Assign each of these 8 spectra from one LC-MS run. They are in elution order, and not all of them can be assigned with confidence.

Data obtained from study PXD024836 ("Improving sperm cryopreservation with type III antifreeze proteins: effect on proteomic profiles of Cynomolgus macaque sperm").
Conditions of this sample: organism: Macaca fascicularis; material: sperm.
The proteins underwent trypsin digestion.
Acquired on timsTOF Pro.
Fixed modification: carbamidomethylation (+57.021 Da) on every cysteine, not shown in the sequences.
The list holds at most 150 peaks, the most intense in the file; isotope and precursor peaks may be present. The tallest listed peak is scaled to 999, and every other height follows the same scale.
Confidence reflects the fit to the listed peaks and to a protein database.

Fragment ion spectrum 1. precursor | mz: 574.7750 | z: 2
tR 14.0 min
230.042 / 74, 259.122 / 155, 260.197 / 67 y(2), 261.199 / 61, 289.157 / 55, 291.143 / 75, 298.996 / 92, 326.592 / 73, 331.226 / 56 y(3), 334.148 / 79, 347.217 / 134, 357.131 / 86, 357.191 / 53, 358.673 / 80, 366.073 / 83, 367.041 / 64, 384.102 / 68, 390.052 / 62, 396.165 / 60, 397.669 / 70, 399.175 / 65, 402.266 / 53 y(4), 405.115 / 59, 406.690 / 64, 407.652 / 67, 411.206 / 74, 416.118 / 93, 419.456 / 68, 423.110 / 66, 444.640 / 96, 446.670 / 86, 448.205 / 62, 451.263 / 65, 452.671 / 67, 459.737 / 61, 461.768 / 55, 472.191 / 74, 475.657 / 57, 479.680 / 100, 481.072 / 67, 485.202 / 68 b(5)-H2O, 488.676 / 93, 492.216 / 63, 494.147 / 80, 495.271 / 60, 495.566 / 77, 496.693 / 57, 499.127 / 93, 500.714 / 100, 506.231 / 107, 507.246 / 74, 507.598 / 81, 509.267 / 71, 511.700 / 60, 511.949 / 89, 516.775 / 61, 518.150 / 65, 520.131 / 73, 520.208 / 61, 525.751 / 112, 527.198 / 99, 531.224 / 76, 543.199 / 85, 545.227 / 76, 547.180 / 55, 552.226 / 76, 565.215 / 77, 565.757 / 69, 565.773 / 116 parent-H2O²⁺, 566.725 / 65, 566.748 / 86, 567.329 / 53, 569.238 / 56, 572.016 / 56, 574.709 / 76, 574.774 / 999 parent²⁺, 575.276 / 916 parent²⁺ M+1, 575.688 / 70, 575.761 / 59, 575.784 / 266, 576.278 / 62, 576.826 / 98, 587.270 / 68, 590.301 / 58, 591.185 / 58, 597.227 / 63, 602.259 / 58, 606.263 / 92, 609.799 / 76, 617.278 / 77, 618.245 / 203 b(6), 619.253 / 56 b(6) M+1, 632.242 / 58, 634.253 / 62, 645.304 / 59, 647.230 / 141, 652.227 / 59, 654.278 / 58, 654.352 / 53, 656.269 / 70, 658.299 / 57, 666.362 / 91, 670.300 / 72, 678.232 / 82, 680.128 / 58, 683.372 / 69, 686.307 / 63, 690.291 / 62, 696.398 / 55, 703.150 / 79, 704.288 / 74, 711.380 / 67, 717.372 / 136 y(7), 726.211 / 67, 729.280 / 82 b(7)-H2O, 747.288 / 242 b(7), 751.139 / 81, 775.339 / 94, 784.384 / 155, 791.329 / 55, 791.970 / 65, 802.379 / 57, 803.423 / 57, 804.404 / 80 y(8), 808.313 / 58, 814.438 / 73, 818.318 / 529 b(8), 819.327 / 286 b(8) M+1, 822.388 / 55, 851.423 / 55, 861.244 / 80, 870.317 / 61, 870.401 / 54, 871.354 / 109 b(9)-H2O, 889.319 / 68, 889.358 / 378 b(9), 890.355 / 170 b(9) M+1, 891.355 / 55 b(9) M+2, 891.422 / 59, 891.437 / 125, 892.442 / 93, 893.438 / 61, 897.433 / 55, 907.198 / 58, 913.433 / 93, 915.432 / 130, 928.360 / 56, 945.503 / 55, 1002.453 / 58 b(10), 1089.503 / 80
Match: QFS[Dehydrated]SADEAALK (40%)
Measured neutral mass: 1147.535 Da

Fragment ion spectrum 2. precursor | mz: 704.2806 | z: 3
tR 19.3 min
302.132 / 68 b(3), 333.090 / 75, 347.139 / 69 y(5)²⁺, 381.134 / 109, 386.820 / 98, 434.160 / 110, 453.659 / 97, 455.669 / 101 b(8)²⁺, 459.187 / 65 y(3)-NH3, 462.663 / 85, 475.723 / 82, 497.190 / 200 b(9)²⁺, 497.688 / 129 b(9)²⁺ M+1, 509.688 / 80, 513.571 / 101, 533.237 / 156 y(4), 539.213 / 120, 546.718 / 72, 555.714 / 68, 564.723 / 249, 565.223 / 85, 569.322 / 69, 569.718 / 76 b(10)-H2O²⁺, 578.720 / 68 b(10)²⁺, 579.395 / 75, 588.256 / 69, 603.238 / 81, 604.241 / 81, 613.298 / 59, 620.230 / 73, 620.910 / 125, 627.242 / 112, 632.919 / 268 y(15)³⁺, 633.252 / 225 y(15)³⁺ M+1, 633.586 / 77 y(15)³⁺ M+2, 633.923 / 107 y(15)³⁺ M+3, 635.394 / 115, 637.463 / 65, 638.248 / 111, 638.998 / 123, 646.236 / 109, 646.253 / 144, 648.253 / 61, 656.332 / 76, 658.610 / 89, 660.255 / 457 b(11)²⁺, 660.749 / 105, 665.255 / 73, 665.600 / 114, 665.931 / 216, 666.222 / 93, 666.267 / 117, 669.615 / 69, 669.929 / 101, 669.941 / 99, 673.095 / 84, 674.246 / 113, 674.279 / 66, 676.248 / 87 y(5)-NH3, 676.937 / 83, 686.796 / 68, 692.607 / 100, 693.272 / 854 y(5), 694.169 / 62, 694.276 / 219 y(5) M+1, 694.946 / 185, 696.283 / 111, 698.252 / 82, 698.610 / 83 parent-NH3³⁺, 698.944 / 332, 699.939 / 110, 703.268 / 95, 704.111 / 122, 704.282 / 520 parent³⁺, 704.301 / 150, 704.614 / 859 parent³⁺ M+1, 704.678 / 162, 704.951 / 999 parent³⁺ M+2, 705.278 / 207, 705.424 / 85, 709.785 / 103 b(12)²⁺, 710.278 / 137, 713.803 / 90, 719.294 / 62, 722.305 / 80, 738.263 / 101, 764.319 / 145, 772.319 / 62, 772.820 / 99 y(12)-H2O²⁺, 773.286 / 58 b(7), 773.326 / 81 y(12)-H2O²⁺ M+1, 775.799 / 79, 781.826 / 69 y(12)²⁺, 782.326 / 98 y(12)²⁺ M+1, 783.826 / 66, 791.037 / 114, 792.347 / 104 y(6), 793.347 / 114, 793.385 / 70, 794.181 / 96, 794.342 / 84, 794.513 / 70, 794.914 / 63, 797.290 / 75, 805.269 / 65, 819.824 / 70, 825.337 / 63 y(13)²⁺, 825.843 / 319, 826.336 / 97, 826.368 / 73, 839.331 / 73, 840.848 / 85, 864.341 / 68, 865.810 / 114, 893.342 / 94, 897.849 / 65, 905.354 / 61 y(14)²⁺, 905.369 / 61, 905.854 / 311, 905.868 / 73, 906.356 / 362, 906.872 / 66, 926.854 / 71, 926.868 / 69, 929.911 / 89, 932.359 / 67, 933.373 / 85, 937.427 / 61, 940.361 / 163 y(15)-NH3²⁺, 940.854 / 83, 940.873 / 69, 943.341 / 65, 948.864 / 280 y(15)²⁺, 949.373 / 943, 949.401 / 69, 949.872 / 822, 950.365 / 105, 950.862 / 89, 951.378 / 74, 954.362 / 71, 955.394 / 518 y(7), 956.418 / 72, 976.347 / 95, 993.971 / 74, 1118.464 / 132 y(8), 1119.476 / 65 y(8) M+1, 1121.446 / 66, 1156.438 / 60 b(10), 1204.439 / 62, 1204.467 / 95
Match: DVSCSHSHT[Dehydrated]YYVCGWDR (60%); or DVSCSHS[Dehydrated]HTYYVCGWDR (15%); or DVSCS[Dehydrated]HSHTYYVCGWDR (10%)
Measured neutral mass: 2109.820 Da

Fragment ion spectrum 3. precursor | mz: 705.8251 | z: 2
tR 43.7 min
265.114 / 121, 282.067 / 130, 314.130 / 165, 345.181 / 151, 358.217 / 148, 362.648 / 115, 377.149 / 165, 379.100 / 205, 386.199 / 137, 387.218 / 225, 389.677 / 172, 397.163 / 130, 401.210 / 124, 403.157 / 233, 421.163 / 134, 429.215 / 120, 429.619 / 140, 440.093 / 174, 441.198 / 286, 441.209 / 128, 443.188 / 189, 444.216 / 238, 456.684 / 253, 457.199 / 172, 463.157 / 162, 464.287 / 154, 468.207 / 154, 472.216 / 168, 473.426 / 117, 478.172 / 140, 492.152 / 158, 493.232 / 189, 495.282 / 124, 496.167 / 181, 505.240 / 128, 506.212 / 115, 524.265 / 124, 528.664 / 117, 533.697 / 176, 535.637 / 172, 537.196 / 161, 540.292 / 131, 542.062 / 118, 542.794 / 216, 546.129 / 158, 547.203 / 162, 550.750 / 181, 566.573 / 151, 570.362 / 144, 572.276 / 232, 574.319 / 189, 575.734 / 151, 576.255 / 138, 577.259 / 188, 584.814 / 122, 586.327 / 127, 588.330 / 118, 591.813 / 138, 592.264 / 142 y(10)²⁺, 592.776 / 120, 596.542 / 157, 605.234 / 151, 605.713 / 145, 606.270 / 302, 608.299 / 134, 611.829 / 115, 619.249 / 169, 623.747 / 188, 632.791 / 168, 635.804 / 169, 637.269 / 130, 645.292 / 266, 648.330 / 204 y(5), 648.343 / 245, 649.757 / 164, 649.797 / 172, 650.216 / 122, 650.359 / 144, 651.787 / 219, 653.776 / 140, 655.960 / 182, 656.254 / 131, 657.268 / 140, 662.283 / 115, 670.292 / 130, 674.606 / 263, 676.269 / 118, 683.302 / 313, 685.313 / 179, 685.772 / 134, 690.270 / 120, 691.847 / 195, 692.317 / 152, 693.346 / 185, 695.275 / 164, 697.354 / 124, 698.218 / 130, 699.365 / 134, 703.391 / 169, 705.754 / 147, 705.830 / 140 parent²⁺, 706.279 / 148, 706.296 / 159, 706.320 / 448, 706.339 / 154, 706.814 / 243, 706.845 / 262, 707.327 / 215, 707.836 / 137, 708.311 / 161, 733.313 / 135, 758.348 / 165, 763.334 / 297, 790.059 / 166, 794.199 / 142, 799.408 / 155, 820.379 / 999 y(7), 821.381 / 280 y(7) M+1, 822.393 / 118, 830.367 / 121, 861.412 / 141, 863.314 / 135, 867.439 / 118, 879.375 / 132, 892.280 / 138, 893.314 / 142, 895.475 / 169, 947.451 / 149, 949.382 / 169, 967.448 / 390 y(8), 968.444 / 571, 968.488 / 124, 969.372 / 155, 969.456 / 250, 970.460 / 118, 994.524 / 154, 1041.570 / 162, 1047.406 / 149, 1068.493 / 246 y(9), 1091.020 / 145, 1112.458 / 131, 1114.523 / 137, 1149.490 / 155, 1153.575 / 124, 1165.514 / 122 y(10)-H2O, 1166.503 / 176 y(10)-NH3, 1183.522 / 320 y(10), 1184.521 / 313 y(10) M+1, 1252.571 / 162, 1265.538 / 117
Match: NLN[Deamidated]TFGDSWEVK (75%)
Measured neutral mass: 1409.636 Da

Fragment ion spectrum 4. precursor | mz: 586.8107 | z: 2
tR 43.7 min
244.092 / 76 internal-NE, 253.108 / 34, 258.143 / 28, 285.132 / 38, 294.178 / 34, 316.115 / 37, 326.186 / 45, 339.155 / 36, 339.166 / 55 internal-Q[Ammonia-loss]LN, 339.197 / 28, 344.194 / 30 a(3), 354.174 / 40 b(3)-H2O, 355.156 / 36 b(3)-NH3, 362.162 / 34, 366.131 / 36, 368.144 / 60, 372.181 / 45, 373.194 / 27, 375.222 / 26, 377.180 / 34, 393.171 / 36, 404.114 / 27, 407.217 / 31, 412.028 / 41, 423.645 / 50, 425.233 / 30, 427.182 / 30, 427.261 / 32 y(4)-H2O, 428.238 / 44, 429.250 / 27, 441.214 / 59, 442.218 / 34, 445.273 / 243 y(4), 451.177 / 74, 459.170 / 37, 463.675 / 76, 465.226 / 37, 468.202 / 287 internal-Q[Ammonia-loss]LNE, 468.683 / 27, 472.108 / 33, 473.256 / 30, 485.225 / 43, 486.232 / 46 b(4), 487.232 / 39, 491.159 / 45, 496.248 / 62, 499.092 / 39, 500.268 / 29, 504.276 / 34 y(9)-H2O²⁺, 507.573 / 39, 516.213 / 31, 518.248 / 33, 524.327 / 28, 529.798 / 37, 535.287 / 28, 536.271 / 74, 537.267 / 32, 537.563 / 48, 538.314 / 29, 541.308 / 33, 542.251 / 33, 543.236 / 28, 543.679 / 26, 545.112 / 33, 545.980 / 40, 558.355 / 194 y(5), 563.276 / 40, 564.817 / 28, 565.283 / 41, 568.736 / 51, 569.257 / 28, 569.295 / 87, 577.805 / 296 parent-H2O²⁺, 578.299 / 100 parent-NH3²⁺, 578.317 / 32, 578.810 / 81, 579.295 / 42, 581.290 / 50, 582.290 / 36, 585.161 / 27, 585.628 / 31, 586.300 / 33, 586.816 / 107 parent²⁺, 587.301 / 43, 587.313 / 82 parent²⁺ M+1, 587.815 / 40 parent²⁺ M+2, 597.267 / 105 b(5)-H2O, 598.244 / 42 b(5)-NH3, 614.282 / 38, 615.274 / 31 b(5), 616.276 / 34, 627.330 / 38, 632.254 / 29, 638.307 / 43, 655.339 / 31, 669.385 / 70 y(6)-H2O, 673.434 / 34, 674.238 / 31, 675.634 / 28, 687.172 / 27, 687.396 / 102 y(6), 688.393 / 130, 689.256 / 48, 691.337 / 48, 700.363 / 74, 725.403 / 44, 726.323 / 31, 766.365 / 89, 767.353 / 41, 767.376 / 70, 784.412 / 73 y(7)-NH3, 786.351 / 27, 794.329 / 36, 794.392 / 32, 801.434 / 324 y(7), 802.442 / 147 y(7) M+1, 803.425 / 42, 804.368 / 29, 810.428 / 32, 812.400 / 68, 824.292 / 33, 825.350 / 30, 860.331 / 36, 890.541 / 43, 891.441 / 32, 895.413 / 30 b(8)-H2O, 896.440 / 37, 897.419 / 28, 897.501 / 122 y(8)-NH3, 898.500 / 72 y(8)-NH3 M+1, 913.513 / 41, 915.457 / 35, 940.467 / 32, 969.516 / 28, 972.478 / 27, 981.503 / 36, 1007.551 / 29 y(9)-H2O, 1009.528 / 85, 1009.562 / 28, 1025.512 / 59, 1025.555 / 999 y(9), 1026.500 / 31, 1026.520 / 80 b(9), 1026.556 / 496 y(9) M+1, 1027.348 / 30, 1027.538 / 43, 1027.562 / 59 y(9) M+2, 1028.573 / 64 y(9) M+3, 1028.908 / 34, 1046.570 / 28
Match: FQ[Ammonia-loss]LNELQGLK (25%); or FQLN[Ammonia-loss]ELQGLK (20%)
Measured neutral mass: 1171.607 Da

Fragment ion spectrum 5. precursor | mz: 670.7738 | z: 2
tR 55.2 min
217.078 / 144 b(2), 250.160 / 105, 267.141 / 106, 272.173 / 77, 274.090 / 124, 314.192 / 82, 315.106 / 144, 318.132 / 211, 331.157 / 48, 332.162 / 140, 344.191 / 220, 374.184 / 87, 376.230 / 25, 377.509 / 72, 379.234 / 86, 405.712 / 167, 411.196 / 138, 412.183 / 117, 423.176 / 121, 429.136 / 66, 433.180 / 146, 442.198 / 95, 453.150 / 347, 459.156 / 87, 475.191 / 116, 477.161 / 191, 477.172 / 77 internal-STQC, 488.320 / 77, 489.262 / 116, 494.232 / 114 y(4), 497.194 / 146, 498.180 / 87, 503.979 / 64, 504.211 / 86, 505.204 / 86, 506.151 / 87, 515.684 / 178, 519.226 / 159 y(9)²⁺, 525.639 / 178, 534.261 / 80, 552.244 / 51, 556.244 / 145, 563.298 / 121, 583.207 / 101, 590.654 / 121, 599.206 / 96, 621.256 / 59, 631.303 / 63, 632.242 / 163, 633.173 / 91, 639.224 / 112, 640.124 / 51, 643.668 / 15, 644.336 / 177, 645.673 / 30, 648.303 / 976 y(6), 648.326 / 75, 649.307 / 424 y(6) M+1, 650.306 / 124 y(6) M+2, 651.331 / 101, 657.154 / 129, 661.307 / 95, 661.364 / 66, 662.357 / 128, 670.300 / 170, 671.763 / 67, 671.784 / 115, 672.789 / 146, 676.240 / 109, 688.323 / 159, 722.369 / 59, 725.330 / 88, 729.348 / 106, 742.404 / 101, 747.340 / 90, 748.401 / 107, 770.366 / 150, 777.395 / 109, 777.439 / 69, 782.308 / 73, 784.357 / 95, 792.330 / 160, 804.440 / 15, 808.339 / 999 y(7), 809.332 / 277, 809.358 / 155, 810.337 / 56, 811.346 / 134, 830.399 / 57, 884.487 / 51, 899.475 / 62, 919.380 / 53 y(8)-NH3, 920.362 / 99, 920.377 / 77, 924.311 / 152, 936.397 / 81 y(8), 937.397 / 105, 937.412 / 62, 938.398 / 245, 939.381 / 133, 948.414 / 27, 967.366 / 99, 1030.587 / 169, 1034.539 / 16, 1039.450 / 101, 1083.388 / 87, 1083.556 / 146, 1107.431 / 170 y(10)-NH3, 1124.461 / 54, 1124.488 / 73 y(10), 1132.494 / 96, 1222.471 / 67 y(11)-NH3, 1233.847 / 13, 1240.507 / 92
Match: TDSTQCPGTSMR (99%)
Error: -12.4 ppm
Measured neutral mass: 1339.533 Da
Cleavage: one end was not made by the enzyme
Order not fixed by the main ion series: T1-D2, P7-G8, T9-R12

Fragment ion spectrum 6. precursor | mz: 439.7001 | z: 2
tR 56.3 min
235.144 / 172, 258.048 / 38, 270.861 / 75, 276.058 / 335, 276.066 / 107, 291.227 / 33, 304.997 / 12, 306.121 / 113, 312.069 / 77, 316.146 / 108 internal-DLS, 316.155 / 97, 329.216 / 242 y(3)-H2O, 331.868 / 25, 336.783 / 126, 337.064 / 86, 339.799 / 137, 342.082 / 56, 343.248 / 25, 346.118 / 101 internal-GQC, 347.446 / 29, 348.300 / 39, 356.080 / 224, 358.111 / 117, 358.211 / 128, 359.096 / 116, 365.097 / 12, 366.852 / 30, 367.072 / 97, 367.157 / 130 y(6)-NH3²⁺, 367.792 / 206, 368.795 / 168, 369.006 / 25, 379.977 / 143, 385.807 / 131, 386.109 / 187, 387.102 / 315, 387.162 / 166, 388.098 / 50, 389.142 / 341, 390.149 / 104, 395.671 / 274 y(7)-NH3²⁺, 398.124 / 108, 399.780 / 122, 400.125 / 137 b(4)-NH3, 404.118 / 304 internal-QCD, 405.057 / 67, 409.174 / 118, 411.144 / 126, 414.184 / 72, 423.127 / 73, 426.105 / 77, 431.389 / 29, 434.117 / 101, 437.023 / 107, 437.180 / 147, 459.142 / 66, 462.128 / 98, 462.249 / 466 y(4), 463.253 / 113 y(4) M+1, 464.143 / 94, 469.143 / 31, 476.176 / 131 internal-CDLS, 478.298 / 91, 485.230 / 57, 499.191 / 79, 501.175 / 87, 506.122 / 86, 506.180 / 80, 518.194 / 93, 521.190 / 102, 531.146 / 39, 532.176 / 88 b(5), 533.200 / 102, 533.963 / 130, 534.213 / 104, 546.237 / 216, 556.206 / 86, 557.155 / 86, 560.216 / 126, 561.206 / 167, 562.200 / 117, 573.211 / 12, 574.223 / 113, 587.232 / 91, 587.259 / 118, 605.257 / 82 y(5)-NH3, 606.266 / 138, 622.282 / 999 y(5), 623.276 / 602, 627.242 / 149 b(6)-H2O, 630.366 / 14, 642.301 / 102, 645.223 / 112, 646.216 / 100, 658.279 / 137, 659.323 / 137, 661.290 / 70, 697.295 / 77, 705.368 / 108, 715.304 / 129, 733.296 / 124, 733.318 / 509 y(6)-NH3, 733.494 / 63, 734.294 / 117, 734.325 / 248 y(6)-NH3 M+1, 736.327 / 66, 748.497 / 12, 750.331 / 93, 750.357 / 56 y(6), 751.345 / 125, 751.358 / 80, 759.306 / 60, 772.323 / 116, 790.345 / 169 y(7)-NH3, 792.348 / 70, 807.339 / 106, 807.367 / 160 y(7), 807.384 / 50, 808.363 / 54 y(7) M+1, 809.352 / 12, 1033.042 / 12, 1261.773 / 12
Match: AGQCDLSK (99%)
Error: -12.2 ppm
Measured neutral mass: 877.386 Da
Cleavage: one end was not made by the enzyme
Order not fixed by the main ion series: L6-K8

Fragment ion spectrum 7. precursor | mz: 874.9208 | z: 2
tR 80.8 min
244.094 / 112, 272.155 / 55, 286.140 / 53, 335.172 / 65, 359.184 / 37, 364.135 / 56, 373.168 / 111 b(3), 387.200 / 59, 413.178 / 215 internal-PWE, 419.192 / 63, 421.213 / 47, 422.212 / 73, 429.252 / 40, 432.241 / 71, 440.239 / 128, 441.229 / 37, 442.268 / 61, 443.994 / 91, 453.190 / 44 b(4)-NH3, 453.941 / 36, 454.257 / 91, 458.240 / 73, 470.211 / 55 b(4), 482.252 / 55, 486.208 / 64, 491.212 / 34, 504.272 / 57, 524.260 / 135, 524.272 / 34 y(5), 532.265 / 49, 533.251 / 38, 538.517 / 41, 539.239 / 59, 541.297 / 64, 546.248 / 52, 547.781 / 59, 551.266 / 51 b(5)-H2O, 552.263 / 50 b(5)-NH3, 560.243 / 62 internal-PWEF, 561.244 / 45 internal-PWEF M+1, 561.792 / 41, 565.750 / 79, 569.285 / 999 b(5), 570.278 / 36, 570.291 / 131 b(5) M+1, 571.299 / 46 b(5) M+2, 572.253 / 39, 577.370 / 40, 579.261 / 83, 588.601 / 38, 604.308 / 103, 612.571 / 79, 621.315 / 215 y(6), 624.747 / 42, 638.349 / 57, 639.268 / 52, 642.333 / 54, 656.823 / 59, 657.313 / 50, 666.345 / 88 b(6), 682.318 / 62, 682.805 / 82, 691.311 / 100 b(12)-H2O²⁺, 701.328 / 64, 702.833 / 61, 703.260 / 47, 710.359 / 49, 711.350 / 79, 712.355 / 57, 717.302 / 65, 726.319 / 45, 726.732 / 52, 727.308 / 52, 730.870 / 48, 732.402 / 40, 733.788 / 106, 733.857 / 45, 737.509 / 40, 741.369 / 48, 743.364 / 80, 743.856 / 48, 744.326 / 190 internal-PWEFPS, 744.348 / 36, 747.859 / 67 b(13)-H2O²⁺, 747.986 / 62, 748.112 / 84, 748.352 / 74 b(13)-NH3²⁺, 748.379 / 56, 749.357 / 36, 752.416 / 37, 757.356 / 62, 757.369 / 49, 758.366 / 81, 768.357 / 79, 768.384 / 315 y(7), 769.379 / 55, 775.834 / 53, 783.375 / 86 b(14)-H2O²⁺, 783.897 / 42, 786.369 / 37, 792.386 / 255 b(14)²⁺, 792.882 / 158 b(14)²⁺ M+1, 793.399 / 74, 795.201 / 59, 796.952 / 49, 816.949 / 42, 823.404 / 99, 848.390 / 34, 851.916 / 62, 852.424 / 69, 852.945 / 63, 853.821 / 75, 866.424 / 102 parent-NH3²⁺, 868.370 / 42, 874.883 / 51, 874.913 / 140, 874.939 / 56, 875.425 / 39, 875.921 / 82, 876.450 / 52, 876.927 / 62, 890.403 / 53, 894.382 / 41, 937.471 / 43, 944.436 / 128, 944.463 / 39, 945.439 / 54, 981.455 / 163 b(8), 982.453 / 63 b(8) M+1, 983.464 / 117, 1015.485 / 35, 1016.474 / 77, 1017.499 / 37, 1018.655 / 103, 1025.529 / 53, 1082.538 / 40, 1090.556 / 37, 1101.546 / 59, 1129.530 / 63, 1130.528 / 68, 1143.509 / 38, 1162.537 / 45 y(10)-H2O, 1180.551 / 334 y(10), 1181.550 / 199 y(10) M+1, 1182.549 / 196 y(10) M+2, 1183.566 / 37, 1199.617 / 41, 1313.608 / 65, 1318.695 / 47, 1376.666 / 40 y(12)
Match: DKEPVPWEFPSSLAF (99%)
Error: -10.7 ppm
Measured neutral mass: 1747.827 Da
Cleavage: one end was not made by the enzyme
Order not fixed by the main ion series: D1-E3, W7-E8, S11-A14

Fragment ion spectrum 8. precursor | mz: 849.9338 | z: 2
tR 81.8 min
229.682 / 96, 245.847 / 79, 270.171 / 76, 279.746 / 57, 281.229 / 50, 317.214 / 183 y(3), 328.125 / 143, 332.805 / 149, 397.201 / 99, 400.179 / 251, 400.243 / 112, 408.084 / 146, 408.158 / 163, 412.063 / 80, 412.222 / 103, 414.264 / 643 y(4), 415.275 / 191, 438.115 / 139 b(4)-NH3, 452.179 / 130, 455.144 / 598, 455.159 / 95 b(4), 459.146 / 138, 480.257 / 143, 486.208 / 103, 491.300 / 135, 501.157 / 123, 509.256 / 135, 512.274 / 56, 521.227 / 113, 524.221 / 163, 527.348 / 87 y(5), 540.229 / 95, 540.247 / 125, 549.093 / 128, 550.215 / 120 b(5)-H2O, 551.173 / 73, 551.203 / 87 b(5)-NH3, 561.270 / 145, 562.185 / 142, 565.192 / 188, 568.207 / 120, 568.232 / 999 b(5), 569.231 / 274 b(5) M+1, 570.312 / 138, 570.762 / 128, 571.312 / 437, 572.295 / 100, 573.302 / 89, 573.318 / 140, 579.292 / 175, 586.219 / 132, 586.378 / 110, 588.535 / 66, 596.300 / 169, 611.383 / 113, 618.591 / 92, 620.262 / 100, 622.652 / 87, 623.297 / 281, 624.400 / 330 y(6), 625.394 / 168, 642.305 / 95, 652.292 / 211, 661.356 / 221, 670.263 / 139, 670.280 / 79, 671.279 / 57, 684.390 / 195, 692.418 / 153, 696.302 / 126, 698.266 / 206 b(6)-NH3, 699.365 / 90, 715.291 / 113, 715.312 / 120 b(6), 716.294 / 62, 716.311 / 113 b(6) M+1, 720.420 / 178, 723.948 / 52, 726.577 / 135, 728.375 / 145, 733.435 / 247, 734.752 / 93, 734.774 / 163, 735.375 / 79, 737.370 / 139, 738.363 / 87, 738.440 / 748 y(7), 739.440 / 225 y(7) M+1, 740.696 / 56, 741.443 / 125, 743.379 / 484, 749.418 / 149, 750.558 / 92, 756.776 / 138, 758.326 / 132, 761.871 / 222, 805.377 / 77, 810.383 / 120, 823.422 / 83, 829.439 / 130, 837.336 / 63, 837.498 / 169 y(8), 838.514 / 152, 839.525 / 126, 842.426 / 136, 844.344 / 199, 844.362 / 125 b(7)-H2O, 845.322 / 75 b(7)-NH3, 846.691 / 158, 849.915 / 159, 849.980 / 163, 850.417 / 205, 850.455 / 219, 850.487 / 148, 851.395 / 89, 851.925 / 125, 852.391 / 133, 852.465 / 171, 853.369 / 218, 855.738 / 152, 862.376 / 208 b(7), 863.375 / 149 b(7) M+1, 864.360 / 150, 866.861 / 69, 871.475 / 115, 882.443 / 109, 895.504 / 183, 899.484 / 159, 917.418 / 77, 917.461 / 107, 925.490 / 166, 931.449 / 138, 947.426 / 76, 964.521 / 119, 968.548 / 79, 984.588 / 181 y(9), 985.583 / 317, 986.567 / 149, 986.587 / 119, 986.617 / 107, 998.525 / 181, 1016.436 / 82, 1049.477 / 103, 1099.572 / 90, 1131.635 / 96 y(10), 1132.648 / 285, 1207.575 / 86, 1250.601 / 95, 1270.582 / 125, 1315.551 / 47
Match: [Glu->pyro-Glu]-ENDNLFFVNPIPLGK (75%)
Measured neutral mass: 1697.853 Da